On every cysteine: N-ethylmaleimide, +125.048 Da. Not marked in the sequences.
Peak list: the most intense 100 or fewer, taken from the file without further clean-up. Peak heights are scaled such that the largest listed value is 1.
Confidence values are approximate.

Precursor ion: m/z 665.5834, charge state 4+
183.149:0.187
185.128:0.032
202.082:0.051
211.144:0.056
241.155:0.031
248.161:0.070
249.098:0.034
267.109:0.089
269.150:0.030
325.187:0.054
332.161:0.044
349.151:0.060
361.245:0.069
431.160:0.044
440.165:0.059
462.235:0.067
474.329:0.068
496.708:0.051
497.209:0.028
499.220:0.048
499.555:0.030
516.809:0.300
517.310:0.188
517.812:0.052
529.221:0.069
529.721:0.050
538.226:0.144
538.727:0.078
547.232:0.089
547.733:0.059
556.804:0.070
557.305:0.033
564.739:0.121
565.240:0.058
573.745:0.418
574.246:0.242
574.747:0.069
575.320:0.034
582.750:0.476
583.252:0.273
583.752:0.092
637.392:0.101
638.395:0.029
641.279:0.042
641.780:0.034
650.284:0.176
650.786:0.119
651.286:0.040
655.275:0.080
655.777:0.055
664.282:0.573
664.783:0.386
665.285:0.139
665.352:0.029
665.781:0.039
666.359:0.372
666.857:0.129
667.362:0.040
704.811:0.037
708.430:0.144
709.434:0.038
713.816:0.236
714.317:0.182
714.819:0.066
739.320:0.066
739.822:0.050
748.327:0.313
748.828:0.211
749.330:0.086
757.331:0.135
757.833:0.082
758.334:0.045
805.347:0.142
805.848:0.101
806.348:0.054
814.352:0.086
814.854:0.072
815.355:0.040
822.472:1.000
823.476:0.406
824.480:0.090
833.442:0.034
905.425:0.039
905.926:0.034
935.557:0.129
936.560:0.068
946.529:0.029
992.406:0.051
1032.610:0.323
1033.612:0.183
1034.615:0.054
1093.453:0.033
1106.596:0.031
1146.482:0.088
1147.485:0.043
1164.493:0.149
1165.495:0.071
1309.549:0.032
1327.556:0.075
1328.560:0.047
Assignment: EHSDASHDITAYVSNPINAYLLTK
Assignment confidence: 99%
Could also be: nothing close
Mods: none
Elemental formula: C117H179N31O40
Calculated mass: 2658.2926 Da
Precursor mass error: +4.5 ppm
Bond coverage: 16 of 23
Protein's organism: Drosophila melanogaster
Measured neutral mass: 2658.304 Da
Matched peaks: 183.149 = PI-CO internal, 202.082 = SN internal, 211.144 = PI internal, 248.161 = y2, 249.098 = b2-H2O, 267.109 = b2, 325.187 = NPI internal, 349.151 = NAY internal, 361.245 = y3, 431.160 = b8-H2O^2+, 440.165 = b8^2+, 462.235 = INAY internal, 474.329 = y4, 496.708 = b9^2+, 497.209 = b9^2+ M+1, 516.809 = y9^2+, 517.310 = y9^2+ M+1, 517.812 = y9^2+ M+2, 538.226 = b10-H2O^2+, 538.727 = b10-H2O^2+ M+1, 547.232 = b10^2+, 547.733 = b10^2+ M+1, 573.745 = b11-H2O^2+, 574.246 = b11-H2O^2+ M+1, 574.747 = b11-H2O^2+ M+2, 582.750 = b11^2+, 583.252 = b11^2+ M+1, 583.752 = b11^2+ M+2, 637.392 = y5, 638.395 = y5 M+1, 655.275 = b12-H2O^2+, 655.777 = b12-H2O^2+ M+1, 704.811 = b13-H2O^2+, 708.430 = y6, 709.434 = y6 M+1, 713.816 = b13^2+, 714.317 = b13^2+ M+1, 714.819 = b13^2+ M+2, 748.327 = b14-H2O^2+, 748.828 = b14-H2O^2+ M+1, 749.330 = b14-H2O^2+ M+2, 757.331 = b14^2+, 757.833 = b14^2+ M+1, 758.334 = b14^2+ M+2, 805.347 = b15-H2O^2+, 805.848 = b15-H2O^2+ M+1, 806.348 = b15-H2O^2+ M+2, 814.352 = b15^2+, 814.854 = b15^2+ M+1, 815.355 = b15^2+ M+2, 822.472 = y7, 823.476 = y7 M+1, 824.480 = y7 M+2, 935.557 = y8, 936.560 = y8 M+1, 992.406 = b9, 1032.610 = y9, 1033.612 = y9 M+1, 1034.615 = y9 M+2, 1093.453 = b10, 1146.482 = b11-H2O, 1147.485 = b11-H2O M+1, 1164.493 = b11, 1165.495 = b11 M+1, 1309.549 = b12-H2O, 1327.556 = b12, 1328.560 = b12 M+1

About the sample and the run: Sample origin: Drosophila melanogaster. Experimental condition: strain: S2R+; material: cells; silac mix: Hakai knockdown (heavy) vs lacZ control knockdown (light), forward. Enzyme: trypsin. Instrument: Q Exactive Plus; fragmentation: HCD.